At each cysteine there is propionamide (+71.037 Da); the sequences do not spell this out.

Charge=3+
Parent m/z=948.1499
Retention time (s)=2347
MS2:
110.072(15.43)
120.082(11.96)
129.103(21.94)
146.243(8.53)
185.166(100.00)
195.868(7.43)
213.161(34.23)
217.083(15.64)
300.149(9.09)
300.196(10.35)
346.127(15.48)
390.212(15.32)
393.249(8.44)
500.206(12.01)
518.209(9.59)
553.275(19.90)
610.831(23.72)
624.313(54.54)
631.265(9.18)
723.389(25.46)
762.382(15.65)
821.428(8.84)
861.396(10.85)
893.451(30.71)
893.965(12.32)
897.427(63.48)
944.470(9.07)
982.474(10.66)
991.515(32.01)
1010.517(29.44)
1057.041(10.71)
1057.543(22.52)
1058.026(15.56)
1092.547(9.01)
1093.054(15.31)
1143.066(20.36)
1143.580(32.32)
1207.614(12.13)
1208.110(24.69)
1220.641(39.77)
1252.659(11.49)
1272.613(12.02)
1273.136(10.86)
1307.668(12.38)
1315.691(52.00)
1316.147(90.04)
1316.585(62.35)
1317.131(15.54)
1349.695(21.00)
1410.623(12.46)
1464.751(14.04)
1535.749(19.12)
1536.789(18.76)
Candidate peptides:
1. LVSEETAMPVHLADEPLLCVAYGTGR | 99%
Modified residues: only the fixed ones | Formula: C124H200N32O40S2 | Calculated mass: 2841.4041 Da | Mass error: +8.4 ppm | Matched intensity: 60% | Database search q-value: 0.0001 | From protein: Cell shape-determining protein MreB (mreB, A0A1M6FJQ7) | Neutral mass: 2841.428 Da | Residues the ladder does not order: L1-V2, P9-V10, H11-L12, P16-L17, G23-R26
Labelled peaks:
110.07: imm H
185.17: a2
213.16: b2
217.08: int SE
300.20: b3
346.13: int SEE
390.21: y4
553.28: y5
610.83: y11²⁺
624.31: y6
723.39: y7
861.40: b8
893.45: y16²⁺
897.43: y8
991.52: y18²⁺
1010.52: y9
1057.04: y19²⁺
1057.54: b10
1092.55: y20²⁺
1093.05: y20²⁺+i
1143.07: y21²⁺
1207.61: y22²⁺
1208.11: y22²⁺+i
1220.64: y11
1307.67: b12
1349.70: y12
1464.75: y13
1535.75: y14

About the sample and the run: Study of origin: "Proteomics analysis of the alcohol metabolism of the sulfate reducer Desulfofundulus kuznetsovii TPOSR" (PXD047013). This one is from Desulfofundulus sp. TPOSR. Experimental condition: strain: TPOSR (DSM 110707); genome: GCF_011393055.1; material: cells; treatment: lactate (20 mM) as electron donor; time: mid-exponential phase. Peptides were generated by digestion with trypsin. For these measurements the instrument was Orbitrap Exploris 480 and fragmentation was done by HCD.